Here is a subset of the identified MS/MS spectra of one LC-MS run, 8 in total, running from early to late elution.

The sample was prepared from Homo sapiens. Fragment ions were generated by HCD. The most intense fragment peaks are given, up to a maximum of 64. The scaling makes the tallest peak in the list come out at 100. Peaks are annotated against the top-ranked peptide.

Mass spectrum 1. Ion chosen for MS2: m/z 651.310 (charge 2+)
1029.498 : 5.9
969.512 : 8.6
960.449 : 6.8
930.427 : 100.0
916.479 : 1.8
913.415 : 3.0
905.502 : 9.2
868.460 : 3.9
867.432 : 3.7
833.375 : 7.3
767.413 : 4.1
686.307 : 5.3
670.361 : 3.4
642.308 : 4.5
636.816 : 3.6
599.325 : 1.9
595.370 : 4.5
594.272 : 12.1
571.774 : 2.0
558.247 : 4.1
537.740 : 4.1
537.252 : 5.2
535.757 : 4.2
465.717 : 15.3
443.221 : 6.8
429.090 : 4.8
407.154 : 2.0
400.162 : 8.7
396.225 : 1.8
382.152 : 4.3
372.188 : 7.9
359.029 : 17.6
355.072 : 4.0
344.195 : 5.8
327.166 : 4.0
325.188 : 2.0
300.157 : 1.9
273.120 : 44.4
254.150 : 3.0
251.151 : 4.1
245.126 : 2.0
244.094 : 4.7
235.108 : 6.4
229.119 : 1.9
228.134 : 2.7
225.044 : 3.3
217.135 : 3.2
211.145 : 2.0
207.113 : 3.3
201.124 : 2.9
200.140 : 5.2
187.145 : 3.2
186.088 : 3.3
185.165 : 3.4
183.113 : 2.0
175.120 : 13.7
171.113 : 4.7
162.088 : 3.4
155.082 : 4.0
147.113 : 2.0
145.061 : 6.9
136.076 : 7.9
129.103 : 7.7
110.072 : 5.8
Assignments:
175.120: y1 +R
443.221: y3 +MH
558.247: y4 +D
686.307: y5 +Q
833.375: y6 +F
930.427: y7 +P
465.717: y7^2+
1029.498: y8 +V
145.061: b2 +SG
273.120: b3 +Q
372.188: b4 +V
245.126: a3
344.195: a4
642.308: precursor-H2O^2+
186.088: int(GQ)
200.140: int(QV-CO)
228.134: int(QV)
244.094: int(QD)
325.188: int(QVP)
110.072: imm H
Best candidate: SGQVPFQDMHR (0.99)
Formula: C55H84N18O17S; Explained intensity: 56%; Source protein: STE20-related kinase adapter protein beta (STRADB, Q9C0K7); Organism: Homo sapiens; Observed mass: 1300.605 Da; Order taken from the database: S1-G2, M9-H10

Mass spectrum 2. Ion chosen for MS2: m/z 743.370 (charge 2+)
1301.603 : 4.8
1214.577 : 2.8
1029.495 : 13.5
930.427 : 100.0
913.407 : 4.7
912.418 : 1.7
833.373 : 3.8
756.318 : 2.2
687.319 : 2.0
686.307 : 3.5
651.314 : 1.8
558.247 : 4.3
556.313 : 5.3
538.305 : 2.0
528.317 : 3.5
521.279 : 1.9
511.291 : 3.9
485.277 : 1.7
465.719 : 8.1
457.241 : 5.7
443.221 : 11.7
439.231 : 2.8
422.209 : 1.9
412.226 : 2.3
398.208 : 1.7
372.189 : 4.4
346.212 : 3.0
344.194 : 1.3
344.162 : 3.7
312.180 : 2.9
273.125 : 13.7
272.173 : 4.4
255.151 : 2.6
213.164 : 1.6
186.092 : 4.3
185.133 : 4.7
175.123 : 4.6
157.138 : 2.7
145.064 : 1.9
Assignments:
312.180: y2 +HR
443.221: y3 +M
558.247: y4 +D
686.307: y5 +Q
833.373: y6 +F
930.427: y7 +P
465.719: y7^2+
1029.495: y8 +V
1214.577: y10 +GQ
1301.603: y11 +S
651.314: y11^2+
457.241: b5
556.313: b6 +V
912.418: y7-H2O
913.407: y7-NH3
439.231: b5-H2O
538.305: b6-H2O
528.317: a6
372.189: int(SGQV)
756.318: int(PFQDMH)
Best candidate: LASGQVPFQDMHR (0.99)
Formula: C64H100N20O19S; Explained intensity: 75%; Source protein: STE20-related kinase adapter protein beta (STRADB, Q9C0K7); Organism: Homo sapiens; Observed mass: 1484.725 Da; Order taken from the database: L1-A2, G4-Q5, H12-R13

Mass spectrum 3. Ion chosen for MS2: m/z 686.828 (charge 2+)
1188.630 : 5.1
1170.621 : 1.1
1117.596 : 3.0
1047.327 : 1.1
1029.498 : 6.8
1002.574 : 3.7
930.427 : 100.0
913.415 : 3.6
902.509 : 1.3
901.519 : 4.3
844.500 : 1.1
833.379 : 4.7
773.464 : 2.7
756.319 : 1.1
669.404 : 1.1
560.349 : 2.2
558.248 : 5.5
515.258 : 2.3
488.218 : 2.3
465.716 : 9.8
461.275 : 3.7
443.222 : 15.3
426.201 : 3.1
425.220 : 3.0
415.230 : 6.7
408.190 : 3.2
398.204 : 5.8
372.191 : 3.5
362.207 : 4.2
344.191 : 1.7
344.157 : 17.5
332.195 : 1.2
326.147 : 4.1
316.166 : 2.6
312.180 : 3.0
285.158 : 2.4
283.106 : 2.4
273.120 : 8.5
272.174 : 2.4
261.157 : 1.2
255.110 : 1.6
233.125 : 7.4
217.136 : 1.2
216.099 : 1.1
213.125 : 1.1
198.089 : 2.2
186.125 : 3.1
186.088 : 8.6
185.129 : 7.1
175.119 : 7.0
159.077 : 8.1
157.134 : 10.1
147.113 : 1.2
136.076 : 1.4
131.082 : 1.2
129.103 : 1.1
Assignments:
175.119: y1 +R
312.180: y2 +H
558.248: y4 +DM
833.379: y6 +FQ
465.716: y7^2+ +P
1029.498: y8 +V
515.258: y8^2+
159.077: b2 +AS
216.099: b3 +G
344.157: b4 +Q
443.222: b5 +V
930.427: b9
408.190: y6-H2O^2+
198.089: b3-H2O
326.147: b4-H2O
425.220: b5-H2O
426.201: b5-NH3
913.415: b9-NH3
131.082: a2
415.230: a5
186.088: int(GQ)
255.110: int(SGQ-H2O)
273.120: int(SGQ)
285.158: int(GQV)
372.191: int(SGQV)
488.218: int(PFQD)
756.319: int(PFQDMH)
Best candidate: ASGQVPFQDMHR (0.99)
Formula: C58H89N19O18S; Explained intensity: 73%; Source protein: STE20-related kinase adapter protein beta (STRADB, Q9C0K7); Organism: Homo sapiens; Observed mass: 1371.641 Da; Order taken from the database: A1-S2, F7-Q8

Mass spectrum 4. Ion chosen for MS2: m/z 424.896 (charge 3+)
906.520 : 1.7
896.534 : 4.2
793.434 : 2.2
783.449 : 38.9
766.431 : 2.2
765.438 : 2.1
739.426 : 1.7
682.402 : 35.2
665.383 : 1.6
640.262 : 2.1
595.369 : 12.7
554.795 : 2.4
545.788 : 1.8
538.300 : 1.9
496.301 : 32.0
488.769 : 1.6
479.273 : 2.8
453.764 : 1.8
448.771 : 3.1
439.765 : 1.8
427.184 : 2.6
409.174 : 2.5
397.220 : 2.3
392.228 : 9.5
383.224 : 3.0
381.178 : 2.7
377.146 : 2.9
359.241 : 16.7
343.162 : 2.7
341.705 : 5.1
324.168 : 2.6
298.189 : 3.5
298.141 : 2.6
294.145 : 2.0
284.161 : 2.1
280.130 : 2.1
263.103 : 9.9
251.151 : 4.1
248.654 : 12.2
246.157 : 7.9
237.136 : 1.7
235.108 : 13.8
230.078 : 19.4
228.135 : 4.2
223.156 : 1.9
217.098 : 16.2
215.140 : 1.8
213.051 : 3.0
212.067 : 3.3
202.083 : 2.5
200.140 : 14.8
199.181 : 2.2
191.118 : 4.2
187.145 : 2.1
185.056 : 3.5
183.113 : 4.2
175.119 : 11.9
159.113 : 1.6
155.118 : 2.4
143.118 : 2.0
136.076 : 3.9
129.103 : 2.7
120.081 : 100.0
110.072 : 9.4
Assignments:
175.119: y1 +R
246.157: y2 +A
359.241: y3 +L
496.301: y4 +H
248.654: y4^2+
595.369: y5 +V
298.189: y5^2+
682.402: y6 +S
341.705: y6^2+
783.449: y7 +T
392.228: y7^2+
896.534: y8 +L
448.771: y8^2+
263.103: b2 +FD
377.146: b3 +N
479.273: y4-NH3
765.438: y7-H2O
383.224: y7-H2O^2+
439.765: y8-H2O^2+
554.795: y10-NH3^2+
235.108: a2
187.145: int(LT-CO)
200.140: int(NL-CO)
202.083: int(DN-CO)
215.140: int(LT)
223.156: int(HL-CO)
228.135: int(NL)
230.078: int(DN)
237.136: int(VH)
251.151: int(HL)
324.168: int(SVH)
343.162: int(DNL)
110.072: imm H
120.081: imm F
Best candidate: FDNLTSVHLAR (0.99)
Formula: C56H89N17O17; Explained intensity: 82%; Source protein: STE20-related kinase adapter protein beta (STRADB, Q9C0K7); Organism: Homo sapiens; Observed mass: 1271.666 Da; Order taken from the database: F1-D2

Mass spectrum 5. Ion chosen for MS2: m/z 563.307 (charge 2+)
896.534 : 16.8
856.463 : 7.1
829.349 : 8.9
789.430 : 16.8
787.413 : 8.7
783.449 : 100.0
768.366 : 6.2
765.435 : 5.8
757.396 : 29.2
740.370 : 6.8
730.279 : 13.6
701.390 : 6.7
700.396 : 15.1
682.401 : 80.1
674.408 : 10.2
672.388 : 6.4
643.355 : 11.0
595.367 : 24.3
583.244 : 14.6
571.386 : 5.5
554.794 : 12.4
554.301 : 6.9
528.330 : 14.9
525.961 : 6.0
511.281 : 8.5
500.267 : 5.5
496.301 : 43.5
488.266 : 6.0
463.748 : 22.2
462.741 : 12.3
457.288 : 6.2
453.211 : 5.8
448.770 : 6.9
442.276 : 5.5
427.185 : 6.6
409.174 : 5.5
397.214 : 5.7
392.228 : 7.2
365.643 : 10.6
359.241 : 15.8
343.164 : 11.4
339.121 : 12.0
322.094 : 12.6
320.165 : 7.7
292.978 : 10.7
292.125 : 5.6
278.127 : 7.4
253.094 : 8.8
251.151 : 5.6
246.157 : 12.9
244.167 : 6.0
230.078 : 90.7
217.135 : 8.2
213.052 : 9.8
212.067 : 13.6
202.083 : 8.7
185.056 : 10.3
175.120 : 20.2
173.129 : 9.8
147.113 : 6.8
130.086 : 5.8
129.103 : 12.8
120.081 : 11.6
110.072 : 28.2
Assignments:
175.120: y1 +R
246.157: y2 +A
359.241: y3 +L
496.301: y4 +H
595.367: y5 +V
682.401: y6 +S
783.449: y7 +T
392.228: y7^2+
896.534: y8 +L
448.770: y8^2+
230.078: b2 +DN
343.164: b3 +L
765.435: y7-H2O
212.067: b2-H2O
213.052: b2-NH3
427.185: b4-NH3
202.083: a2
554.301: precursor-H2O^2+
554.794: precursor-NH3^2+
251.151: int(HL)
110.072: imm H
Best candidate: DNLTSVHLAR (0.99)
Formula: C47H80N16O16; Explained intensity: 56%; Source protein: STE20-related kinase adapter protein beta (STRADB, Q9C0K7); Organism: Homo sapiens; Observed mass: 1124.599 Da; Order taken from the database: D1-N2

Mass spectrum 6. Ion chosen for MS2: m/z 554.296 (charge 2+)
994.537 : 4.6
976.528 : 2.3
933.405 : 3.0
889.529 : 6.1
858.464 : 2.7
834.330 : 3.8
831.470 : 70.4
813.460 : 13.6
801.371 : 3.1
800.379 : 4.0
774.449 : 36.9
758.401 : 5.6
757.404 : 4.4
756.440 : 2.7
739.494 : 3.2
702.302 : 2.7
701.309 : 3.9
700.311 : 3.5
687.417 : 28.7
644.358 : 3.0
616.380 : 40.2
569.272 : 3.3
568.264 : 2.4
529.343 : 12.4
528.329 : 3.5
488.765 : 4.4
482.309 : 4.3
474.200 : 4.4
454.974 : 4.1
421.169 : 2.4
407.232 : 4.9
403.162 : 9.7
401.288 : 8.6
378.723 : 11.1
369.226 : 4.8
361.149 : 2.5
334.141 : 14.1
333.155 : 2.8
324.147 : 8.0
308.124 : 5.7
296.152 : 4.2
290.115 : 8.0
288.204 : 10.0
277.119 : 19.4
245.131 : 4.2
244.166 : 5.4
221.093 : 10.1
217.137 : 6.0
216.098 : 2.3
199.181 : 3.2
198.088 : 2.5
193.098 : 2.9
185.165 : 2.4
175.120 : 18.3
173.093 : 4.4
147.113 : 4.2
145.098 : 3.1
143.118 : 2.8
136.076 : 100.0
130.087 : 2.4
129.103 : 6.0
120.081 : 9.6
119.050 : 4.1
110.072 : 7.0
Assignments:
175.120: y1 +R
288.204: y2 +L
401.288: y3 +L
529.343: y4 +Q
616.380: y5 +S
687.417: y6 +A
774.449: y7 +S
831.470: y8 +G
994.537: y9 +Y
277.119: b2 +(ac)-AY
334.141: b3 +G
421.169: b4 +S
756.440: y7-H2O
378.723: y7-H2O^2+
813.460: y8-H2O
407.232: y8-H2O^2+
976.528: y9-H2O
488.765: y9-H2O^2+
403.162: b4-H2O
474.200: b5-H2O
193.098: int(YG-CO)
198.088: int(SQ-H2O)
216.098: int(SQ)
221.093: int(YG)
290.115: int(YGS-H2O)
308.124: int(YGS)
136.076: imm Y
Best candidate: (ac)-AYGSASQLLR (0.99)
Formula: C48H78N14O16; Explained intensity: 75%; Source protein: STE20-related kinase adapter protein beta (STRADB, Q9C0K7); Organism: Homo sapiens; Observed mass: 1106.577 Da; Order taken from the database: none

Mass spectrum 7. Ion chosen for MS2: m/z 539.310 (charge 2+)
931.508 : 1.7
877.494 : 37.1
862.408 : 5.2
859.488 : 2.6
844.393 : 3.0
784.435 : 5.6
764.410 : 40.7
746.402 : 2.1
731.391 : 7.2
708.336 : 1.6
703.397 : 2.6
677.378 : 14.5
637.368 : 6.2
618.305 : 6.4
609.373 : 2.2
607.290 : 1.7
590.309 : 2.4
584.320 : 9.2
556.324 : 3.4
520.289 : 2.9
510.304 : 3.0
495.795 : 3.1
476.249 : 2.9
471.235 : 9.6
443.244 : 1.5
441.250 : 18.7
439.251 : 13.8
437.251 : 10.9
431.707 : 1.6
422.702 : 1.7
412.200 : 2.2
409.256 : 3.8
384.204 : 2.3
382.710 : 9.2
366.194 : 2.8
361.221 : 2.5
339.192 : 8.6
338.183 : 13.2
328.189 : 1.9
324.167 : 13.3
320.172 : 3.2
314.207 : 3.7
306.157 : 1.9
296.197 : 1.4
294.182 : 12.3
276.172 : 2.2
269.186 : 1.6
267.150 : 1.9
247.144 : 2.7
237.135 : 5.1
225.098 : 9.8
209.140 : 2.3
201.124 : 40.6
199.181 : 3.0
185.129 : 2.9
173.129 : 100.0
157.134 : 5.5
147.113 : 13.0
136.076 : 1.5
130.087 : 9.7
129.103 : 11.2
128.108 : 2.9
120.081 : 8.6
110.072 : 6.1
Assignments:
147.113: y1 +K
294.182: y2 +F
441.250: y3 +F
677.378: y5 +HV
339.192: y5^2+
764.410: y6 +S
382.710: y6^2+
877.494: y7 +L
439.251: y7^2+
495.795: y8^2+ +L
201.124: b2 +SL
314.207: b3 +L
637.368: b6 +SHV
784.435: b7 +F
931.508: b8 +F
129.103: y1-H2O
130.087: y1-NH3
276.172: y2-H2O
746.402: y6-H2O
859.488: y7-H2O
296.197: b3-H2O
520.289: b5-H2O
173.129: a2
609.373: a6
209.140: int(HV-CO)
225.098: int(SH)
237.135: int(HV)
247.144: int(VF)
306.157: int(SHV-H2O)
320.172: int(LSH-H2O)
324.167: int(SHV)
338.183: int(LSH)
384.204: int(HVF)
437.251: int(LSHV)
471.235: int(SHVF)
110.072: imm H
120.081: imm F
Best candidate: SLLSHVFFK (0.99)
Formula: C53H80N12O12; Explained intensity: 84%; Source protein: STE20-related kinase adapter protein beta (STRADB, Q9C0K7); Organism: Homo sapiens; Observed mass: 1076.605 Da; Order taken from the database: H5-V6

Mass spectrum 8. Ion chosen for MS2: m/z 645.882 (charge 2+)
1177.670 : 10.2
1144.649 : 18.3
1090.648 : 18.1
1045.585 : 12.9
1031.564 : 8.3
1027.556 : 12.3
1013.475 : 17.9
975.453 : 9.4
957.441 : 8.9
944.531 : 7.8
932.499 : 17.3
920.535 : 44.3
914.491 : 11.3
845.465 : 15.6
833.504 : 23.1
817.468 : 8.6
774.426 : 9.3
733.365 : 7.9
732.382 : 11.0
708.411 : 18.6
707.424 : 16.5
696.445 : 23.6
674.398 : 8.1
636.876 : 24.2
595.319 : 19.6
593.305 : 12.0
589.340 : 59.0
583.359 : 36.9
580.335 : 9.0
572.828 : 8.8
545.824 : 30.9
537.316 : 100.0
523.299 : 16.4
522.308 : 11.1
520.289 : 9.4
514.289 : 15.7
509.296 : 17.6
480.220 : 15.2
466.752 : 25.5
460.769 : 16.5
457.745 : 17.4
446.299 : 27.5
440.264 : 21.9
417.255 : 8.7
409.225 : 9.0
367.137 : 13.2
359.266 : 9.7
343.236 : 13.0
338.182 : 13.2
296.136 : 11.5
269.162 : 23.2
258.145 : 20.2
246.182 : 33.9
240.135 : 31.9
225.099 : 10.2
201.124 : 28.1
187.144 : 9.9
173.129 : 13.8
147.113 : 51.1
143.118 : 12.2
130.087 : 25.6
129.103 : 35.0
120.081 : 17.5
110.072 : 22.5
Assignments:
147.113: y1 +K
246.182: y2 +V
359.266: y3 +L
446.299: y4 +S
583.359: y5 +H
696.445: y6 +L
833.504: y7 +H
417.255: y7^2+
920.535: y8 +S
460.769: y8^2+
1090.648: y10 +GL
545.824: y10^2+
1177.670: y11 +S
589.340: y11^2+
201.124: b2 +LS
258.145: b3 +G
595.319: b6 +LSH
708.411: b7 +L
845.465: b8 +H
932.499: b9 +S
466.752: b9^2+
1045.585: b10 +L
523.299: b10^2+
1144.649: b11 +V
572.828: b11^2+
129.103: y1-H2O
130.087: y1-NH3
537.316: y10-NH3^2+
580.335: y11-H2O^2+
240.135: b3-H2O
914.491: b9-H2O
457.745: b9-H2O^2+
514.289: b10-H2O^2+
173.129: a2
817.468: a8
636.876: precursor-H2O^2+
225.099: int(SH)
338.182: int(LSH)
110.072: imm H
Best candidate: LSGLSHLHSLVK (0.99)
Formula: C58H99N17O16; Explained intensity: 75%; Source protein: STE20-related kinase adapter protein beta (STRADB, Q9C0K7); Organism: Homo sapiens; Observed mass: 1289.749 Da; Order taken from the database: none